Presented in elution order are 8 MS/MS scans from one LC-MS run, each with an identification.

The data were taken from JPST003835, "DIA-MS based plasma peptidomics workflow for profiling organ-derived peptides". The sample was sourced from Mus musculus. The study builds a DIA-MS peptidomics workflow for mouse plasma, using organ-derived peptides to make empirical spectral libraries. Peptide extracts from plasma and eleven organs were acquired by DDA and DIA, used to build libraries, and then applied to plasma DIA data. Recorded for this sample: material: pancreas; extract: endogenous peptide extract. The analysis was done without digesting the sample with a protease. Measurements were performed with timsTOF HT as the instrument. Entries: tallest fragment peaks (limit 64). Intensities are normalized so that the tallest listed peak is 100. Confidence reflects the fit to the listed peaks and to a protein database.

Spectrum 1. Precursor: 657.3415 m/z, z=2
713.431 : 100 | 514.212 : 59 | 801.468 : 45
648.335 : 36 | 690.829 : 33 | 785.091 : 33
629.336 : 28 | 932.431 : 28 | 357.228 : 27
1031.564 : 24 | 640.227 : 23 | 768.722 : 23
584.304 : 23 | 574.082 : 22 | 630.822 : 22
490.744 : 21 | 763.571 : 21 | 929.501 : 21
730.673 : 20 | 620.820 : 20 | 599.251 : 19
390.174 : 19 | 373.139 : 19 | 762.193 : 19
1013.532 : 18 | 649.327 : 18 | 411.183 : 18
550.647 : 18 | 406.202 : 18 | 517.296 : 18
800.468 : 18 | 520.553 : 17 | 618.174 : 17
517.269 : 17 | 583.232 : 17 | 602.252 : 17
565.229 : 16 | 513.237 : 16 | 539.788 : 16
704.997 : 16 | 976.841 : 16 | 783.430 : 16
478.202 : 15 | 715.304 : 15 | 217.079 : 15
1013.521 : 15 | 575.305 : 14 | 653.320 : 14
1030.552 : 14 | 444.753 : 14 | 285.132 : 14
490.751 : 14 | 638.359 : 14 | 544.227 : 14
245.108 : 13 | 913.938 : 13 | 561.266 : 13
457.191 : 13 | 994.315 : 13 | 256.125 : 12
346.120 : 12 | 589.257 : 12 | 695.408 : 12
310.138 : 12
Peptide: GPETESPVRTLQ (probable, 90%)
Organism: Mus musculus
Fragment annotation:
713.43 y6
514.21 b5
648.34 prec-H2O++
584.30 b11++
929.50 y8
800.47 y7
583.23 b6-H2O
783.43 y7-NH3
1013.52 y9-NH3
575.31 b11-H2O++
1030.55 y9
544.23 internal-PETES
457.19 internal-PETE
256.13 a3
695.41 y6-H2O

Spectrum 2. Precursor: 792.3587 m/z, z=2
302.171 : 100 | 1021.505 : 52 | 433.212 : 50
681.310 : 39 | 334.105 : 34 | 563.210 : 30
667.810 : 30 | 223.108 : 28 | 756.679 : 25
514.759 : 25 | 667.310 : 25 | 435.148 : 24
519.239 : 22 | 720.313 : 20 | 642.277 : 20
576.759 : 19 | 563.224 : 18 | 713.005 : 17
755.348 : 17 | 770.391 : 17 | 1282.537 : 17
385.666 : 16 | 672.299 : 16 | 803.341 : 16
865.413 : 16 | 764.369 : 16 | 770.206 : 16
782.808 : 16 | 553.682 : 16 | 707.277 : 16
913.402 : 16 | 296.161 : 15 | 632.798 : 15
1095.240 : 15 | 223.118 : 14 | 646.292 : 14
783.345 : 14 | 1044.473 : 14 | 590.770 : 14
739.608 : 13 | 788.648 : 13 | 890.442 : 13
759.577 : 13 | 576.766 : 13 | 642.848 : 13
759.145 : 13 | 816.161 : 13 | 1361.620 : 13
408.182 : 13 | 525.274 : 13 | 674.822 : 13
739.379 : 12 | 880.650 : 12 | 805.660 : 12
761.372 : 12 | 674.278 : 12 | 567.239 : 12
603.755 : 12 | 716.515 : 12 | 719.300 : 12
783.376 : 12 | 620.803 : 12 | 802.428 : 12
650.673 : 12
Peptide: SMDTGAGSIREAGGAFG (probable, 90%)
Organism: Mus musculus
Fragment annotation:
1021.51 y11
681.31 b15++
334.11 b3
563.21 b6
223.11 y2
435.15 b4
672.30 b15-H2O++
764.37 y8
707.28 b8
783.35 prec-H2O++
1361.62 b15
408.18 y5
674.82 y15-NH3++
Looks chimeric with: GEMKGSEPATYMPVS (2+, m/z 792.36): y3 302.17, y4 433.21, b7 719.30, y8 865.41, b12 1282.54

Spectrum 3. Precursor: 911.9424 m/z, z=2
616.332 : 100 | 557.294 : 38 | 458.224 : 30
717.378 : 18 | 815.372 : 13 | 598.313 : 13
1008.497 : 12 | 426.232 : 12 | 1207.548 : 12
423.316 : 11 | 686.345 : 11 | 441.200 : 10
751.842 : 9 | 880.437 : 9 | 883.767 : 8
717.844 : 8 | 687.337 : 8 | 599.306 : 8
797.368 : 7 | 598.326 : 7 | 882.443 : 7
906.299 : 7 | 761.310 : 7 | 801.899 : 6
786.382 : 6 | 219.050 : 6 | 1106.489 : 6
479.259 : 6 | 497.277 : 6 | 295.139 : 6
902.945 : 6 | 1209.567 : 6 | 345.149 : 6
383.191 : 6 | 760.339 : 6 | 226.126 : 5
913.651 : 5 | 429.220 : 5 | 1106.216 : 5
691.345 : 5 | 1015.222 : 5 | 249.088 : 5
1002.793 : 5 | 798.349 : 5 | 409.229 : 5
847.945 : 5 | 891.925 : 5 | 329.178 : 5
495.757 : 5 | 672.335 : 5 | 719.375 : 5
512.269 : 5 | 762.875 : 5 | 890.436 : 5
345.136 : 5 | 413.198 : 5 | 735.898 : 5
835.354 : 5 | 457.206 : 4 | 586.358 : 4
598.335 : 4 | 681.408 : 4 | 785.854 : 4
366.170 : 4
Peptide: TNEIVEEQYTPQSLAT (secure, 99%)
Organism: Mus musculus
Fragment annotation:
616.33 y6
557.29 b5
458.22 b4
717.38 y7
815.37 b7
1008.50 y9
426.23 internal-PQSL
1207.55 b10
686.35 b6
441.20 b4-NH3
880.44 y8
599.31 y6-NH3
797.37 b7-H2O
598.33 y6-H2O
1106.49 b9
902.95 prec-H2O++
798.35 b7-NH3
329.18 internal-QSL
345.14 b3

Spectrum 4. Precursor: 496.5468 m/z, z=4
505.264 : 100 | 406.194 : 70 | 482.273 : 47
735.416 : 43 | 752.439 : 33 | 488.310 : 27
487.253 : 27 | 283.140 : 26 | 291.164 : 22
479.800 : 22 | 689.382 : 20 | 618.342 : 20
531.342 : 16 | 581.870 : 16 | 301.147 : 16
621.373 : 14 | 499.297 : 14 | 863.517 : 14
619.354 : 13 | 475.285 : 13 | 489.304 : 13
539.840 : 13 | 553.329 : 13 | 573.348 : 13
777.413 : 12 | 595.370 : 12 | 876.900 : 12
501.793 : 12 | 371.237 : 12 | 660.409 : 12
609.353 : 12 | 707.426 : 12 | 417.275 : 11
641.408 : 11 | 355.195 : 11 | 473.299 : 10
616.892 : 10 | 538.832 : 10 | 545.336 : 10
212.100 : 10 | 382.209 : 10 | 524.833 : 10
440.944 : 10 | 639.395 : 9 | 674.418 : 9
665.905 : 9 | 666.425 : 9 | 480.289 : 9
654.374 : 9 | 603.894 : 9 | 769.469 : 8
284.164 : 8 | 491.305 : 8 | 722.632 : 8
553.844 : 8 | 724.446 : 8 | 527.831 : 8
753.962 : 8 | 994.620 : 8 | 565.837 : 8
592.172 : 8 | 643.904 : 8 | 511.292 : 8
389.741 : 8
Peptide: QTLRPGVKLTLSALVDGKS (probable, 90%)
Organism: Mus musculus
Fragment annotation:
505.26 y5
406.19 y4
482.27 b4-NH3
735.42 b7-NH3
752.44 b7
488.31 b9-H2O++
487.25 y5-H2O
291.16 y3
689.38 y7
618.34 y6
301.15 internal-DGK
499.30 b4
863.52 b8-NH3
595.37 b11-H2O++
371.24 internal-TLR
538.83 b10-H2O++
212.10 b2-H2O
639.40 b12-NH3++
674.42 b13-H2O++
665.91 y13++
724.45 a7

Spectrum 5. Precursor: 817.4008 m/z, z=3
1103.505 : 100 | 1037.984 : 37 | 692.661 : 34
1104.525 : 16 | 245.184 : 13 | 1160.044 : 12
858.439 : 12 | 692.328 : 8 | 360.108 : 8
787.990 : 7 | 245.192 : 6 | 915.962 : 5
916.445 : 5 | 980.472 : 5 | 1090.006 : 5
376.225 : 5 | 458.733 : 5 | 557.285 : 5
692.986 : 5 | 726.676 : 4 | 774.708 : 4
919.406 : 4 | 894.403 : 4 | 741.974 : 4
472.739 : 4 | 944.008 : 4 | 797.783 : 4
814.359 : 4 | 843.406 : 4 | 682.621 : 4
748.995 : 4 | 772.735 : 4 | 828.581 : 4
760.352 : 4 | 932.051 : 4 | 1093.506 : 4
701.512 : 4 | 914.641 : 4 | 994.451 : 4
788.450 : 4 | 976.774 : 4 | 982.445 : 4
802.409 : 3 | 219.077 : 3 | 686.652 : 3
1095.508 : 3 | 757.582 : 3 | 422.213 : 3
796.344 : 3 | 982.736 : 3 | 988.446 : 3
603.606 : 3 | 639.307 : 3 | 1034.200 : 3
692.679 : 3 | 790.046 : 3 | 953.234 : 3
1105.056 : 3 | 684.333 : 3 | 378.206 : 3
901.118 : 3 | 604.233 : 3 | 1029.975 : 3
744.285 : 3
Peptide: VGSLKNEDTPNRQYLDEDMLL (probable, 90%)
Organism: Mus musculus
Fragment annotation:
1103.51 b19++
1037.98 b18++
245.18 y2
1160.04 b20++
858.44 b15++
980.47 b17++
376.23 y3
472.74 b9++
422.21 b8++
639.31 y10-H2O++

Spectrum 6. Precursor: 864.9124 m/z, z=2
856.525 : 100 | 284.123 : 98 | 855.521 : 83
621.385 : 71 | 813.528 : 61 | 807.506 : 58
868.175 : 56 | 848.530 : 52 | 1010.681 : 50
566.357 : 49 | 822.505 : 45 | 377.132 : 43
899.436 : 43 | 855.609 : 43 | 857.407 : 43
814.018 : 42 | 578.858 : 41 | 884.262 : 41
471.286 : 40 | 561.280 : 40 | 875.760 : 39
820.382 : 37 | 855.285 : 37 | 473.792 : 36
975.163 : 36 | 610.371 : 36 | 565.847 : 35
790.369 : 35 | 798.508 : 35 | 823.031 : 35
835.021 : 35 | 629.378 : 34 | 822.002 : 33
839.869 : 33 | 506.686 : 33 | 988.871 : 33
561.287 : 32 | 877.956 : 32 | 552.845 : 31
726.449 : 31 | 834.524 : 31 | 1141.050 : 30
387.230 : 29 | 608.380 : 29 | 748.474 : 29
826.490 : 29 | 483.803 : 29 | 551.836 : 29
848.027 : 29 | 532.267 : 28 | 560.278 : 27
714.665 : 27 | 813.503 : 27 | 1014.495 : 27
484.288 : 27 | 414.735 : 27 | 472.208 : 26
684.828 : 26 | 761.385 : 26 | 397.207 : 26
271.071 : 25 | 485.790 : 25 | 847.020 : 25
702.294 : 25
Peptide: DPAIYFKEQFLDGDA (probable, 90%)
Organism: Mus musculus
Fragment annotation:
284.12 b3
377.13 y4
820.38 b14++
560.28 b5
472.21 y5-H2O
397.21 b4

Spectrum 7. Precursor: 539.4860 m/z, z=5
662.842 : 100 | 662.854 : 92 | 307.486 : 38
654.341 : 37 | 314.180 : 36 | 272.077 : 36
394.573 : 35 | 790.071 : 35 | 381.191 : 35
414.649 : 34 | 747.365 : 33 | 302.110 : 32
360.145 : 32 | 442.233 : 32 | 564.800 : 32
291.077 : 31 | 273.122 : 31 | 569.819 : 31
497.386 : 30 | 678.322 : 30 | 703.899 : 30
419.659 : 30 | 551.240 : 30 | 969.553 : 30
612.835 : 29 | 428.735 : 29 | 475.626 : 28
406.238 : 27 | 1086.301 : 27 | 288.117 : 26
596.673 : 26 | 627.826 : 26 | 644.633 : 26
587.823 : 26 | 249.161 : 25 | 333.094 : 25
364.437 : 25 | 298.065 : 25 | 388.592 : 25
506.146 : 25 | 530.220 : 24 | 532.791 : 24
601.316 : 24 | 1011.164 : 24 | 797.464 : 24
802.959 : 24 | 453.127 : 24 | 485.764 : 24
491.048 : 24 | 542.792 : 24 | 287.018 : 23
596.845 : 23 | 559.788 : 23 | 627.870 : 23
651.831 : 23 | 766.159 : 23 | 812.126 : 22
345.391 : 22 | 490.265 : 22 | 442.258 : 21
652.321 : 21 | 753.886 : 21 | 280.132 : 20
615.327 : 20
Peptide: ATDWRLILDWVPYINGKFKKDD (probable, 85%)
Organism: Mus musculus
Fragment annotation:
662.85 y11++
654.34 y11-NH3++
360.15 y3-NH3
442.23 y11+++
969.55 b8
428.74 b7++
288.12 b3
532.79 y9++
542.79 b9++
652.32 y5

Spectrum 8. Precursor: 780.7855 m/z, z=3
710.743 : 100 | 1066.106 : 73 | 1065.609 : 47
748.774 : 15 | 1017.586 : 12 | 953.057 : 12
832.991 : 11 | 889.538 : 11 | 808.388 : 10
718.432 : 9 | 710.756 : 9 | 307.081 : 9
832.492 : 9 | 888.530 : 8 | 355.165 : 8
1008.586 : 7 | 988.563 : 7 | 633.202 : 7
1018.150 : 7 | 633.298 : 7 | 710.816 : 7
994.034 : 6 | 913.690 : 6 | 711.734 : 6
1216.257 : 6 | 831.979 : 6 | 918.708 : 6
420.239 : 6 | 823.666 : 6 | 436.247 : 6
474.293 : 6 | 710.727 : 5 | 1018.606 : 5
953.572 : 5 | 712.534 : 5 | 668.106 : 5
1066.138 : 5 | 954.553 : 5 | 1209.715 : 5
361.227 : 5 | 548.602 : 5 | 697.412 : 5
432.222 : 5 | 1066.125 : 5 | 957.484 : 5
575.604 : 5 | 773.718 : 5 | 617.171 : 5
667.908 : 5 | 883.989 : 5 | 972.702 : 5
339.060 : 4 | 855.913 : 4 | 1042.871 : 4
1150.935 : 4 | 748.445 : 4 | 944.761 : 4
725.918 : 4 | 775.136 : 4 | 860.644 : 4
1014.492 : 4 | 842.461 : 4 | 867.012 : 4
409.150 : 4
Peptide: PLPGAELVQTPLQLYRYLLR (probable, 90%)
Organism: Mus musculus
Fragment annotation:
710.74 y18+++
1066.11 y18++ M+1
1065.61 y18++
953.06 y15++
718.43 y11++
888.53 y14++
1008.59 y17-NH3++
988.56 y16++
831.98 y13++
436.25 b5
667.91 y10++